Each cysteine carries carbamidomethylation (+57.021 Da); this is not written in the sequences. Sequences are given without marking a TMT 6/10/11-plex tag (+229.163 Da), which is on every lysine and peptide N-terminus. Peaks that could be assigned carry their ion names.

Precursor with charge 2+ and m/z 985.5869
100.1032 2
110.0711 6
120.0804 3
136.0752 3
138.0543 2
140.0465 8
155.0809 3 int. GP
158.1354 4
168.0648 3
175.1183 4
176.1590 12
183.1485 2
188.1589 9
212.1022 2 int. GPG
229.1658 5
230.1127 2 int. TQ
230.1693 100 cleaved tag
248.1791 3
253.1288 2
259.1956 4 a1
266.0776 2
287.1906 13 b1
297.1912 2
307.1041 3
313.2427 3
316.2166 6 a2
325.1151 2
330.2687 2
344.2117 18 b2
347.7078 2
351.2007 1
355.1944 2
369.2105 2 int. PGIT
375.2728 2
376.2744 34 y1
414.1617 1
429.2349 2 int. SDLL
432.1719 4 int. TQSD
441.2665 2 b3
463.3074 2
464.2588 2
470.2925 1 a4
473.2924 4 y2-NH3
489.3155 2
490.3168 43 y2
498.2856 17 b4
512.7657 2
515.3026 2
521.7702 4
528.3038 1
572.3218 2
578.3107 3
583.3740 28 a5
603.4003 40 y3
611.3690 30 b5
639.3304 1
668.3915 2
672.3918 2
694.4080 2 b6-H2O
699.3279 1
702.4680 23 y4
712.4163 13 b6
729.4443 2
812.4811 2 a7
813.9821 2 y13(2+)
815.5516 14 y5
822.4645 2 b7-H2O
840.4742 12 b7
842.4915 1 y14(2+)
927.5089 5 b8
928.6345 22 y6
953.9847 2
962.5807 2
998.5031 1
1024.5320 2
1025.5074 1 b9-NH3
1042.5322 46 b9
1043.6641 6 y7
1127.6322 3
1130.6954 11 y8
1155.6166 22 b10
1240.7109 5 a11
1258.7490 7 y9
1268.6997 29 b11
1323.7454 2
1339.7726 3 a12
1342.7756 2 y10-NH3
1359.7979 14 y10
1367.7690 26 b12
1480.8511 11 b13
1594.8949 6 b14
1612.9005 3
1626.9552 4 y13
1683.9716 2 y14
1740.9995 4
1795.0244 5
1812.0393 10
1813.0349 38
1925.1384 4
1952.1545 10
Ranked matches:
1. GGPGITQSDLLVINK	0.99
Chemical formula: C82[13C]8H154N20[15N]2O26
Calculated monoisotopic mass: 1969.1614 Da
Precursor mass error: -1.1 ppm
Bonds covered: 14 of 14
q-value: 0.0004
Measured neutral mass: 1969.159 Da
Order not shown by the fragments: none

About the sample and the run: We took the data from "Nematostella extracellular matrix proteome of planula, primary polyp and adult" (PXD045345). Sample: Nematostella vectensis. The sample: material: decellularized mesoglea (extracellular matrix). The digesting enzyme was trypsin. Source instrument: Q Exactive.